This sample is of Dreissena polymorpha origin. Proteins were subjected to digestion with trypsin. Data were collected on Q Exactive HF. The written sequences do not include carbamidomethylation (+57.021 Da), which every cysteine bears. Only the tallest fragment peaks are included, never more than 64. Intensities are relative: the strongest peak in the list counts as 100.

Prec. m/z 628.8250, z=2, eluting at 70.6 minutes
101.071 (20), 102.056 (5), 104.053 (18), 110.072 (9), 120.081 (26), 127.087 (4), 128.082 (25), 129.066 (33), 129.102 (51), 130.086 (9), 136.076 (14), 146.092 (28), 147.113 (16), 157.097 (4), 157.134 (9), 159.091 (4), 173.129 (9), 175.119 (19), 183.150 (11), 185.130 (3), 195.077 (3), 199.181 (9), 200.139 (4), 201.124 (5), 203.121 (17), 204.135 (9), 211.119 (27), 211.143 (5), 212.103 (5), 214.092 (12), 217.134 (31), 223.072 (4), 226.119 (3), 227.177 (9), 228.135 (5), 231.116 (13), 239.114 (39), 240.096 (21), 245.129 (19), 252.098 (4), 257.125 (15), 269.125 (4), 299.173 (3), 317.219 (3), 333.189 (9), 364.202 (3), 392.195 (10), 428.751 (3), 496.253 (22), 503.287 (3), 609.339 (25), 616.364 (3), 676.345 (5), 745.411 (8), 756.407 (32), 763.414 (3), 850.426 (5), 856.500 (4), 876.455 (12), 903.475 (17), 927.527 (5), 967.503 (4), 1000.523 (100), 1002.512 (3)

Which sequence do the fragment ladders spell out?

A neutral mass of 1255.635 Da follows from the precursor at m/z 628.8250 with charge 2+.

y ions: C-terminus first, starting mass water plus a proton (19.018):
y1 175.119: +156.101 = R
y3 333.189: +158.070 = a gap that could be A + S, or G + T
y4 496.253: +163.064 = Y
y5 609.339: +113.086 = L/I
y6 756.407: +147.068 = F
y7 903.475: +147.068 = F
y8 1000.523: +97.048 = P
Difference between MH+ and the last y ion: 256.12 = perhaps Q + Q

Partial sequence: [256.12 Da]PFFLY[158.070 Da]R. I and L are not distinguished.

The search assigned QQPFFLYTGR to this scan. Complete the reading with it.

QQ accounts for the 256.12 gap (calc. 256.117).
TG accounts for the 158.070 gap (calc. 158.069).
The peptide's calculated mass is 1255.635 Da.

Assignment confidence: 0.99
Identified fragments:
ion	m/z
a1	101.071
immonium F	120.081
immonium Y	136.076
y1	175.119
PF-28 internal	217.134
QP internal	226.119
b2-18	239.114
b2-17	240.096
PF internal	245.129
b2	257.125
y3	333.189
PFF internal	392.195
y4	496.253
y5	609.339
y6	756.407
y7	903.475
y8	1000.523
Probably co-isolated: NGPLMELGEIGK/2 at m/z 629.33, with y1 147.113, y2 204.135, b3 269.125, y3 317.219, y5 503.287, y7 745.411, y8 876.455